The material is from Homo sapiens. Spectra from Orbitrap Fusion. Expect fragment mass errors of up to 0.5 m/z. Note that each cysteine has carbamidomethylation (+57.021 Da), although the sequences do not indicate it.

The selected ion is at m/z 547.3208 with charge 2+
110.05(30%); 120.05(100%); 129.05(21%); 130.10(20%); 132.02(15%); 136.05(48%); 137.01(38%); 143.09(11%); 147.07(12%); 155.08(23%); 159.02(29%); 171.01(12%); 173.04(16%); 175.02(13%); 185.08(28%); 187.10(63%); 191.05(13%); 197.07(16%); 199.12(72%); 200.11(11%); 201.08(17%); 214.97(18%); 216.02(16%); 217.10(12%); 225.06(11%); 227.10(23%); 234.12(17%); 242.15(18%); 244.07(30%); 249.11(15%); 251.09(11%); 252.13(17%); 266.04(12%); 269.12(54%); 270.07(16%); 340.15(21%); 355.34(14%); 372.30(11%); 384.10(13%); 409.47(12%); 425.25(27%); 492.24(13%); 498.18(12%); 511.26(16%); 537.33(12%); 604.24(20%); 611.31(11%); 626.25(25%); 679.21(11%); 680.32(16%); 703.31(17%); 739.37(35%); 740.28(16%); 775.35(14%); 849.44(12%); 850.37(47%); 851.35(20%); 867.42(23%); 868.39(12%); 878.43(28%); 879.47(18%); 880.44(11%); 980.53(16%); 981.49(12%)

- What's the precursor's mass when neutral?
  That works out to 1092.627 Da: (m/z − 1.00728) × 2.

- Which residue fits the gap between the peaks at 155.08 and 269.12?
  Gap 114.04: asparagine (N), residue mass 114.04.

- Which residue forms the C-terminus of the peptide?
  K (lysine).

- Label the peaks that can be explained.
  155.08: y1; 199.12: a2; 227.10: b2; 251.09: y2-H2O; 252.13: y2-NH3; 269.12: y2; 511.26: y4; 626.25: y5; 739.37: y6; 740.28: y6 isotope; 849.44: y7-H2O; 850.37: y7-NH3; 851.35: y7-NH3 isotope; 867.42: y7; 868.39: y7 isotope; 980.53: y8; 981.49: y8 isotope

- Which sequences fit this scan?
    ILQLDLENK[Label:13C(6)15N(2)] - 99%

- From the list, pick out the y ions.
  y1, y2, y4, y5, y6, y7 and y8.